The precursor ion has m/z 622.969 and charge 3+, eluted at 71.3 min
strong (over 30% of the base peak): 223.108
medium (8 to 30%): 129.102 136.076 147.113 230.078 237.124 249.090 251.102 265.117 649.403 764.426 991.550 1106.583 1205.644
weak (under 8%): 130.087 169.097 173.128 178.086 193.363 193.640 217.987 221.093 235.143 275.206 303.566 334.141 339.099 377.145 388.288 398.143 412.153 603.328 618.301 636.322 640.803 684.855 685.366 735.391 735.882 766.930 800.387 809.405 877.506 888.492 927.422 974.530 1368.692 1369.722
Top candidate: SYM[Oxidation]TYVDNIDNFLKK (high)
Modifications: oxidation on M3 | Molecular formula: C84H127N19O27S | Matched intensity: 78% | Protein: Sodium/potassium-transporting ATPase subunit beta (ATP1B1, G3MWR4) | Protein positions: 97-111 | Species: Bos taurus | Precursor neutral mass: 1865.885 Da | Residues whose order the peaks leave open: S1-Y2, N11-F12
Peak annotations: 223.108 a2, 136.076 immonium Y, 764.426 y6, 249.090 internal M[Oxidation]T, 1106.583 y9, 237.124 internal TY-28, 129.102 y1-18, 147.113 y1, 1205.644 y10, 251.102 b2, 649.403 y5, 991.550 y8, 265.117 internal TY, 735.391 y12^2, 275.206 y2, 877.506 y7, 412.153 internal YM[Oxidation]T, 800.387 y13-17^2, 388.288 y3, 603.328 y10^2, 684.855 y11^2, 1368.692 y11, 398.143 b3, 221.093 internal M[Oxidation]T-28, 377.145 internal DNF, 334.141 b3-64, 130.087 y1-17, 974.530 y8-17

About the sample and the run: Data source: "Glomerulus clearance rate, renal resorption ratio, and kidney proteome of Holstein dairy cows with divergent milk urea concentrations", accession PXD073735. The sample analysed here came from Bos taurus. Recorded for this sample: strain: German Holstein; material: kidney cortex and medulla; medium: total mixed ration, 15% crude protein. The proteins underwent trypsin digestion. The mass spectrometer used for acquisition was Q Exactive HF.